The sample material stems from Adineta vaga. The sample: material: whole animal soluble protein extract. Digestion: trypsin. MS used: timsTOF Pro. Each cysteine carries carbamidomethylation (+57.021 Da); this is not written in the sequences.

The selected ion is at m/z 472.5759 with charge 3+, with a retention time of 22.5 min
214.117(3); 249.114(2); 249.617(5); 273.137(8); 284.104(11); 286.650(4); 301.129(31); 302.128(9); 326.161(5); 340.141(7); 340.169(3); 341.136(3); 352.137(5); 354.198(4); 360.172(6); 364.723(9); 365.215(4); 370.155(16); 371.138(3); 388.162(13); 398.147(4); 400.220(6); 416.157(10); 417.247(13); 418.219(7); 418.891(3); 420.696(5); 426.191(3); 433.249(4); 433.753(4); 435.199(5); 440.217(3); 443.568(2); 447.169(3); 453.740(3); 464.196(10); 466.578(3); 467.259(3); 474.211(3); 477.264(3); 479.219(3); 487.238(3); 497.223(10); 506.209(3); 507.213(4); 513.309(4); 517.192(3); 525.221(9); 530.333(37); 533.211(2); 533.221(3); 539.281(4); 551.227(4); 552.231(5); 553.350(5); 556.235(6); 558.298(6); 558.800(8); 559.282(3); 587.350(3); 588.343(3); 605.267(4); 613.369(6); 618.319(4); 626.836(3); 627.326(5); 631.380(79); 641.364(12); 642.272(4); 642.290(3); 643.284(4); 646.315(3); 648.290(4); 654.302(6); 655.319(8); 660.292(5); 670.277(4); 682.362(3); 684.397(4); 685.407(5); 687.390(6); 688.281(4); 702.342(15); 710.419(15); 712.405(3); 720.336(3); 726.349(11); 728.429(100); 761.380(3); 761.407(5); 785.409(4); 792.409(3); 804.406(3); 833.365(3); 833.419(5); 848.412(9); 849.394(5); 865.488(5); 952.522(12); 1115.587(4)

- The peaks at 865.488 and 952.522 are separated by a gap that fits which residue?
  gap=87.034; residue=serine (S); residue mass=87.032

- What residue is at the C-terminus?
  R, arginine.

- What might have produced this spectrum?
  YHYSHPTLLER
Est. probability: 0.99

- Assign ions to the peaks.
  y3 417.247, y4 530.333, y5 631.380, y6 728.429, y6(2+) 364.723, y7 865.488, y7(2+) 433.249, y8 952.522, y9 1115.587, y9(2+) 558.298, y10(2+) 626.836, y10(3+) 418.219, b2 301.129, b3 464.196, b4 551.227, b5 688.281, y3-17 400.220, y4-17 513.309, y5-18 613.369, y6-18 710.419, y10-17(2+) 618.319, b4-18 533.211, b5-18 670.277, a2 273.137, a5 660.292, precursor-18(3+) 466.578, int. HYS-18 370.155, int. HYS 388.162, int. HYSH 525.221, y9(2+) 13C 558.800